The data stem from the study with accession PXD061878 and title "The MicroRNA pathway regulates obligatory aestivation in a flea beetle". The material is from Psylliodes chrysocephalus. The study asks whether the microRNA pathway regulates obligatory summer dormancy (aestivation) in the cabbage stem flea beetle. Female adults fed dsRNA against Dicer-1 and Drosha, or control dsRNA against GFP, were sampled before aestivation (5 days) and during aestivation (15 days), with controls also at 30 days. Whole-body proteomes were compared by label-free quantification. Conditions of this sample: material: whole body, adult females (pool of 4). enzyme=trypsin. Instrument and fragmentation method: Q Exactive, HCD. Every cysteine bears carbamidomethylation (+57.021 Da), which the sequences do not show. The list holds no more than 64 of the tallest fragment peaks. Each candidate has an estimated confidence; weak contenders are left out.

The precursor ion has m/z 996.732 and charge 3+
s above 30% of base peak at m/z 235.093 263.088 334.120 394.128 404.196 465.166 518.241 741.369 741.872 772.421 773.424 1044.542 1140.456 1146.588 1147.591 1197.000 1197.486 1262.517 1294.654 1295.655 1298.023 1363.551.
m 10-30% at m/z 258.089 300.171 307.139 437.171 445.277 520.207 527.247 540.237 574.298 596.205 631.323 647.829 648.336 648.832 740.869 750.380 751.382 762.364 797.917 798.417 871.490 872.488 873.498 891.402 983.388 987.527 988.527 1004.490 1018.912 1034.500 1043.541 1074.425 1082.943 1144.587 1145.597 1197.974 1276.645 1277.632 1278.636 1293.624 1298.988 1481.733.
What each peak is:
mz,ion
235.093,a2
258.089,internal PC
263.088,b2
307.139,y2
394.128,b3
404.196,y3
437.171,a4
465.166,b4
518.241,y4
596.205,b5
631.323,y5
762.364,y6
891.402,y7
983.388,y16^2+
1004.490,y8
1018.912,y17^2+
1074.425,y18-NH3^2+
1082.943,y18^2+
1140.456,y19^2+
1197.000,y20^2+
1262.517,y21^2+
1298.023,y22^2+
1363.551,y23^2+
Hits:
- MMMAMIDQACSSTVEEMLEMLNPCK plus a calcium ion in place of two protons (+37.947 Da), site not determined, probability 90%
Taxon: Psylliodes chrysocephalus